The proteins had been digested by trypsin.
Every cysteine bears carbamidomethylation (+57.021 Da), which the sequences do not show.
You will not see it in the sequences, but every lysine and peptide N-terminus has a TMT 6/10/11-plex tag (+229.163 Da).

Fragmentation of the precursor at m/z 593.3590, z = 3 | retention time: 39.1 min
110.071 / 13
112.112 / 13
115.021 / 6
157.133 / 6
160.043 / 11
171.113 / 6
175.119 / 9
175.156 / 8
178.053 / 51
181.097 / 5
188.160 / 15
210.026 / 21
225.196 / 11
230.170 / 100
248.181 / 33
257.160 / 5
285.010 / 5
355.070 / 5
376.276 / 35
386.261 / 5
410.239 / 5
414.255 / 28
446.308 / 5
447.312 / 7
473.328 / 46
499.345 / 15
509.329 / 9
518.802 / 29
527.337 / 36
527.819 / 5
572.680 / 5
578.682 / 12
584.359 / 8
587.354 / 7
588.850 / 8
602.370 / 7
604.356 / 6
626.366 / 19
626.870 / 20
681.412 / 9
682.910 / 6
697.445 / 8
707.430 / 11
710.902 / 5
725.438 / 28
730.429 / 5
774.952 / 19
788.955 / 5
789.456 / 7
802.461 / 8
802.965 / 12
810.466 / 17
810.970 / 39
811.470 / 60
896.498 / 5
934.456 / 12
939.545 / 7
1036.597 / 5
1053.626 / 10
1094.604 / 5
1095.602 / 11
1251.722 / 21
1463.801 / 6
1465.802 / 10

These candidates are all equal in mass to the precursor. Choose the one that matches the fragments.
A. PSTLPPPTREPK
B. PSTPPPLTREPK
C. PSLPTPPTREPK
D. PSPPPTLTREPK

C
Matches (b and y ions) = 8 for A, 6 for B, 11 for C and 6 for D.

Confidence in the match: 0.99
Matched peaks:
ion	m/z
intact tag	230.170
y1+	376.276
a2+	386.261
b2+	414.255
y2+	473.328
a3+	499.345
b3-H2O+	509.329
y7-NH3++	518.802
b3+	527.337
y3-H2O+	584.359
precursor-H2O+++	587.354
b9++	588.850
y3+	602.370
y9++	626.366
y9++ iso1	626.870
y10++	682.910
a5+	697.445
b5-H2O+	707.430
b5+	725.438
y6-NH3+	939.545
y7-NH3+	1036.597
y7+	1053.626
y9+	1251.722